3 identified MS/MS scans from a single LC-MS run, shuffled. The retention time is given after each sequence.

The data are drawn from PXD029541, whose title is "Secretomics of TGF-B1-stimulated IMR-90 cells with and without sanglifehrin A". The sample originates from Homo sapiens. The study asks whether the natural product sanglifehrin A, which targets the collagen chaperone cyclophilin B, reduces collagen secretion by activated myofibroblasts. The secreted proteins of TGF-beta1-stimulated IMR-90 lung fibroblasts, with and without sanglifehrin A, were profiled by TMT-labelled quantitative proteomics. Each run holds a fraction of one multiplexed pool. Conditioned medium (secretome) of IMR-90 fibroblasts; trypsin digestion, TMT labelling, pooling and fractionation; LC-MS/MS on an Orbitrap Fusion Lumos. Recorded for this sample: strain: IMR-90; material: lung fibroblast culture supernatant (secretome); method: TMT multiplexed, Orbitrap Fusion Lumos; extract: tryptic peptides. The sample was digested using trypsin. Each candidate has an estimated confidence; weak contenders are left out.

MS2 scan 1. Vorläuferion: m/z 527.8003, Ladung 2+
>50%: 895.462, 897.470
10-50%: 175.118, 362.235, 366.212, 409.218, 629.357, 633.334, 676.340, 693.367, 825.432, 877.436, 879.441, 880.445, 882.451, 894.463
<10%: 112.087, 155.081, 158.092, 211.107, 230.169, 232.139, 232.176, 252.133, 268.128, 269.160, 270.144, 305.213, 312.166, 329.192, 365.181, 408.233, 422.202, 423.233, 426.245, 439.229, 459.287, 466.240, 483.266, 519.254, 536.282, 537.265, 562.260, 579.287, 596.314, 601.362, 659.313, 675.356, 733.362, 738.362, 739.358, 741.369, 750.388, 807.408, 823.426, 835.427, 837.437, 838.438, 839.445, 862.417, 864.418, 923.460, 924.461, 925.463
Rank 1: [TMTpro]-GPP[Oxidation]GPPGR (0.90)
Assigned peaks: 175.118: y1; 232.139: y2; 329.192: y3; 426.245: y4; 483.266: y5; 596.314: y6; 693.367: y7; 362.235: b1; 459.287: b2; 629.357: b4; 158.092: y1-NH3; 312.166: y3-NH3; 408.233: y4-H2O; 409.218: y4-NH3; 466.240: y5-NH3; 579.287: y6-NH3; 676.340: y7-NH3; 601.362: a4; 252.133: int. GPP; 268.128: int. PP[Oxidation]G; 365.181: int. PP[Oxidation]GP; 422.202: int. P[Oxidation]GPPG; 519.254: int. PP[Oxidation]GPPG; 112.087: R-NH3 immonium; 305.213: tag ion
Retention time: 29.2 min

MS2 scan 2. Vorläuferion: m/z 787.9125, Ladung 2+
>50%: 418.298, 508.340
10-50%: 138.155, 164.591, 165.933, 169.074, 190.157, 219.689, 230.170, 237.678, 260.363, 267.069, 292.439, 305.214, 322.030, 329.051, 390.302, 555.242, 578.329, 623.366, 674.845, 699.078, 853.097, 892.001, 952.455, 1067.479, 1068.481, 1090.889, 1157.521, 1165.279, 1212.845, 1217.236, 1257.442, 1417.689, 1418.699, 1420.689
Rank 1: [TMTpro]-IC[Carbamidomethyl]VC[Carbamidomethyl]DN[Deamidated]GK[TMTpro] (0.95)
Assigned peaks: 508.340: y2; 623.366: y3; 1157.521: y7; 418.298: b1; 578.329: b2; 952.455: b5; 1067.479: b6; 390.302: a1; 305.214: tag ion; 1068.481: b6 M+1
Retention time: 51.6 min

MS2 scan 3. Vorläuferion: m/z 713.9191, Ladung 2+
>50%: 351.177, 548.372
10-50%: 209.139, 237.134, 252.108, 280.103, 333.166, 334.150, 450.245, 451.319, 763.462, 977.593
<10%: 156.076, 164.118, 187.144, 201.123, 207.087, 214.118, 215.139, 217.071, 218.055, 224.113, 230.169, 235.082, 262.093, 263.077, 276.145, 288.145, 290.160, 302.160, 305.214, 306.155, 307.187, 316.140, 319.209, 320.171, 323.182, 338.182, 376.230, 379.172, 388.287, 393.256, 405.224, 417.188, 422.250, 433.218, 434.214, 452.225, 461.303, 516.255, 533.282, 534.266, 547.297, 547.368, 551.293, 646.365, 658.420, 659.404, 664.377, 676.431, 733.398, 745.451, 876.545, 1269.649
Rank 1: VNHVTLSQPK[TMTpro] (0.99)
Assigned peaks: 451.319: y1; 548.372: y2; 676.431: y3; 763.462: y4; 876.545: y5; 977.593: y6; 214.118: b2; 351.177: b3; 450.245: b4; 551.293: b5; 664.377: b6; 658.420: y3-H2O; 659.404: y3-NH3; 745.451: y4-H2O; 333.166: b3-H2O; 334.150: b3-NH3; 433.218: b4-NH3; 533.282: b5-H2O; 534.266: b5-NH3; 646.365: b6-H2O; 733.398: b7-H2O; 323.182: a3; 422.250: a4; 187.144: int. TL-CO; 201.123: int. VT; 209.139: int. HV-CO; 215.139: int. TL; 224.113: int. NH-CO; 237.134: int. HV; 252.108: int. NH; 320.171: int. HVT-H2O; 338.182: int. HVT; 452.225: int. NHVT; 305.214: tag ion
Retention time: 33.9 min